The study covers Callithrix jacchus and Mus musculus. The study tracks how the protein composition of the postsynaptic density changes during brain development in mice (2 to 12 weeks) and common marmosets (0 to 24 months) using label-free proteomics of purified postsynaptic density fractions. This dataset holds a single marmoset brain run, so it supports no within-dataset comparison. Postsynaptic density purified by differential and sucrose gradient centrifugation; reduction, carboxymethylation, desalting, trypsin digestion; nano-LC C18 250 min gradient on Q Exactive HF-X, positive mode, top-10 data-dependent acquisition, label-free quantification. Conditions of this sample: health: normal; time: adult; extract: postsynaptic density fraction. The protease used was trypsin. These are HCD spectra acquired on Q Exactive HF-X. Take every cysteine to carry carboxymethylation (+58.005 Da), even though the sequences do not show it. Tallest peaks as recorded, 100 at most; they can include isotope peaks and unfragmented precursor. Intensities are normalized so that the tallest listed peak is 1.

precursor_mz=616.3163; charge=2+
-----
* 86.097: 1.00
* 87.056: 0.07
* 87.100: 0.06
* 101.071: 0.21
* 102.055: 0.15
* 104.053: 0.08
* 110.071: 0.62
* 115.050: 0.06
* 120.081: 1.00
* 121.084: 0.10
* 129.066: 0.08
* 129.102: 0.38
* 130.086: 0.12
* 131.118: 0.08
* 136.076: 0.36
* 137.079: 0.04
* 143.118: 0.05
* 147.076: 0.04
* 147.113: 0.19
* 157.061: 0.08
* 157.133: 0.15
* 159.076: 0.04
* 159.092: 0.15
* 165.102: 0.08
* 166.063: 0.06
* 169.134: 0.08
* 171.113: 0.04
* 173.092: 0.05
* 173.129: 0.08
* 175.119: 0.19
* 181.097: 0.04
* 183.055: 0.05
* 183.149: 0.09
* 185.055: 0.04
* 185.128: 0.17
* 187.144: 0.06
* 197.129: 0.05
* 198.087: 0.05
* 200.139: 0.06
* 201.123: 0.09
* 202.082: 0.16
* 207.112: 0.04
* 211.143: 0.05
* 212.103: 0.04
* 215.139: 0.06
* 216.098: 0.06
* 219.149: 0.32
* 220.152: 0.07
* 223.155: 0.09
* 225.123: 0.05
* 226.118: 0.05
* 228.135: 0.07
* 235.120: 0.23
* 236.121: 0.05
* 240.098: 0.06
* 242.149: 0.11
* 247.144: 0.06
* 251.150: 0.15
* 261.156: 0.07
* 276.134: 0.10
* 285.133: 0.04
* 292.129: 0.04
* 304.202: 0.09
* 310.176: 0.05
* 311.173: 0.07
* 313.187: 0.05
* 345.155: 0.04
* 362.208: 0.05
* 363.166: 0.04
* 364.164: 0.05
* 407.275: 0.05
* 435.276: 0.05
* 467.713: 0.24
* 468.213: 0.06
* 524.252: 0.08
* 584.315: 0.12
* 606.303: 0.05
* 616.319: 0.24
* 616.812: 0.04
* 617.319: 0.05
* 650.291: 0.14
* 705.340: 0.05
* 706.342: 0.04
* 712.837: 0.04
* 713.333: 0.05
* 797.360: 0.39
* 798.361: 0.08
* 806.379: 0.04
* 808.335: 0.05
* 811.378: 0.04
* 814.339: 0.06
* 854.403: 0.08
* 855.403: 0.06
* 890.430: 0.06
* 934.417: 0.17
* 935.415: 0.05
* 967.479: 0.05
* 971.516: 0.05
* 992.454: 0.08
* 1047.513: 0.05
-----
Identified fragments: 86.10: imm. L/I; 120.08: imm. F; 110.07: imm. H; 797.36: y6; 467.71: y7²⁺; 616.32: precursor²⁺; 175.12: y1; 185.13: b2; 934.42: y7; 157.13: a2; 650.29: y5; 121.08: imm. F iso1; 798.36: y6 iso1; 524.25: y8²⁺; 87.06: imm. N; 87.10: imm. L/I iso1; 468.21: y7²⁺ iso1; 435.28: b4; 407.28: a4; 935.42: y7 iso1
First choice: ALLHFNSICR
Probability: 99%
Modifications: only the fixed ones
Formula: C54H86N16O15S
Intensity explained: 43%
Bonds covered: 5 of 9